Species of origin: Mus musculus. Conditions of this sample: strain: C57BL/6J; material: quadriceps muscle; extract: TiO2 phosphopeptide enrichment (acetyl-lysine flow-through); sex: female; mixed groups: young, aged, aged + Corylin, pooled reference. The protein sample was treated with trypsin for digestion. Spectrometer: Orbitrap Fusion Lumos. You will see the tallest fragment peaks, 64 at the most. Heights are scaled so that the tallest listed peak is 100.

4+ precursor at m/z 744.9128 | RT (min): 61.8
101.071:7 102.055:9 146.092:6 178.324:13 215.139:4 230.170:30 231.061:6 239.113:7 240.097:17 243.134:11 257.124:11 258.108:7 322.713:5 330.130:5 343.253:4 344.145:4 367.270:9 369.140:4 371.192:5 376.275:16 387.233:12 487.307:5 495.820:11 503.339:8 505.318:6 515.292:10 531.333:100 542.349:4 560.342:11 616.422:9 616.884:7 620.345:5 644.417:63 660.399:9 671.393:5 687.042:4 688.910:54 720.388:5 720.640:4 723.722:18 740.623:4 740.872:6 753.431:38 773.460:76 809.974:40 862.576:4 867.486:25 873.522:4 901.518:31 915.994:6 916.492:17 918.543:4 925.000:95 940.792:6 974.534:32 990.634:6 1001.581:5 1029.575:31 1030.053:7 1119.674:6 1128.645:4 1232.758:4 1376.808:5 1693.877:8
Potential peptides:
1) [TMT6plex]-TK[Lactyl]LEQQVDDLEGSLEQEK[TMT6plex]K[TMT6plex] 75%
Observed mass: 2975.622 Da
Peak annotations: b2 = 531.333, y12++ = 925.000, b4 = 773.460, b3 = 644.417, y8++ = 688.910, y10++ = 809.974, y9++ = 753.431, y13++ = 974.534, b6 = 1029.575, b5 = 901.518, intact tag = 230.170, y11++ = 867.486, y12-NH3++ = 916.492, internal EQ-H2O = 240.097, y1 = 376.275, b4++ = 387.233, internal LE = 243.134, y4++ = 495.820, y5++ = 560.342, internal QQ = 257.124, b6++ = 515.292, y7++ = 660.399, y2++ = 367.270, a3 = 616.422, imm(E) = 102.055, a2 = 503.339, y6++ = 616.884, imm(Q) = 101.071, y14-NH3++ = 1030.053, internal EQ = 258.108, y5 = 1119.674, internal DD = 231.061, y12-H2O++ = 915.994, y4 = 990.634, a6 = 1001.581, b3++ = 322.713, internal LEQ = 371.192, y4-NH3++ = 487.307, internal VDD = 330.130, y8 = 1376.808, y3 = 862.576, a5 = 873.522, internal DDL = 344.145, b7 = 1128.645, y6 = 1232.758, internal LE-CO = 215.139